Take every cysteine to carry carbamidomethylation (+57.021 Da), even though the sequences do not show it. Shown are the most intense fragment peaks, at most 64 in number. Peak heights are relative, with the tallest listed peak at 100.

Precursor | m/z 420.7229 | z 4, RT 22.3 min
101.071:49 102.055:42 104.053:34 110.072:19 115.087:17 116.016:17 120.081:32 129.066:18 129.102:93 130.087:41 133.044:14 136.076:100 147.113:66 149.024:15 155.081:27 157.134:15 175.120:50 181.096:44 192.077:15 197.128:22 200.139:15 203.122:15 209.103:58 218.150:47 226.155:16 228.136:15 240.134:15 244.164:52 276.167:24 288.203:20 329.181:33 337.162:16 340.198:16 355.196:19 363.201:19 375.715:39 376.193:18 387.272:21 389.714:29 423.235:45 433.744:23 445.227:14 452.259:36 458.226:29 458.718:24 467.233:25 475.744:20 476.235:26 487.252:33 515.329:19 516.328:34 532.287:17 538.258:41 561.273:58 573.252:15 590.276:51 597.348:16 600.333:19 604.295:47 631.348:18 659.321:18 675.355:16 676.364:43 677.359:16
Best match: AHQKELAAQLNEEAK (99%)
Mods: none
Error: -0.8 ppm
Intensity explained: 34%
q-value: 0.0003
Protein match: FACT complex subunit SPT16 (SUPT16H, Q9Y5B9)
Position in protein: 476-490
Organism: Homo sapiens
Residues the ladder does not order: A1-H2, K4-L6, A8-L10
Peak labels: Imm-Q 101.071, Imm-E 102.055, Imm-H 110.072, y1-H2O 129.102, y1-NH3 130.087, y1 147.113, y2-H2O 200.139, b2 209.103, y2 218.150, y3-H2O 329.181, b3 337.162, b7++ 389.714, y4-H2O 458.226, y4 476.235, y9++ 487.252, y5-NH3 573.252, y5 590.276

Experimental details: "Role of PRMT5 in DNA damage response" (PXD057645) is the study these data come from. Source species: Homo sapiens. Digestion: trypsin. Peptides were fragmented with HCD and the spectra were recorded on Orbitrap Exploris 240.